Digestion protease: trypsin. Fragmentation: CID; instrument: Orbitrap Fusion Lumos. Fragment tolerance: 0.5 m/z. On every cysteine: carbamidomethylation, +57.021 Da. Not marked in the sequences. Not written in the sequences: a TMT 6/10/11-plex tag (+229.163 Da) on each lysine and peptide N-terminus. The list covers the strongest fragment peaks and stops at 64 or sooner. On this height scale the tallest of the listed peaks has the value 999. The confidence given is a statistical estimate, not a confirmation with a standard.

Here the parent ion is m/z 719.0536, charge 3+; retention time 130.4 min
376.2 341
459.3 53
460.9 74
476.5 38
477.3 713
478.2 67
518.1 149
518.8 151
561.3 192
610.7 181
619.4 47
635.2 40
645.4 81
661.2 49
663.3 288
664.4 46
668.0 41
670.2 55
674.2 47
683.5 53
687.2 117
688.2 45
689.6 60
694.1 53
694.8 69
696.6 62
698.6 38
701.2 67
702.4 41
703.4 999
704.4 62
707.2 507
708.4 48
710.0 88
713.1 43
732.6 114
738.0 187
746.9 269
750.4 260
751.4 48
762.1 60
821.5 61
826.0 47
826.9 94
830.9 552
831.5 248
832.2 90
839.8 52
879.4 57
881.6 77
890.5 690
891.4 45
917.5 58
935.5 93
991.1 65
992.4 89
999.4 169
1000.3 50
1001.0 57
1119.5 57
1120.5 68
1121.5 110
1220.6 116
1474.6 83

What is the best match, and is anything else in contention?
VGEYSNLEVNASWTK (0.99)

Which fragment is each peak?
y1: 376.2
y2: 477.3
y3: 663.3
y4: 750.4
y5: 821.5
y6: 935.5
y7^2+: 518.1
b6: 879.4
b7: 992.4
b8: 1121.5
b8^2+: 561.3
b9: 1220.6
b9^2+: 610.7
b10^2+: 668.0
b11^2+: 703.4
b12^2+: 746.9
b13^2+: 839.8
b14^2+: 890.5
y2-H2O: 459.3
y3-H2O: 645.4
y6-H2O: 917.5
b12-H2O^2+: 738.0
b13-H2O^2+: 830.9
y2 M+1: 478.2
y3 M+1: 664.4
y4 M+1: 751.4

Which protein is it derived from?
Endoribonuclease Dicer (DICER1, Q9UPY3), residues 121 to 135.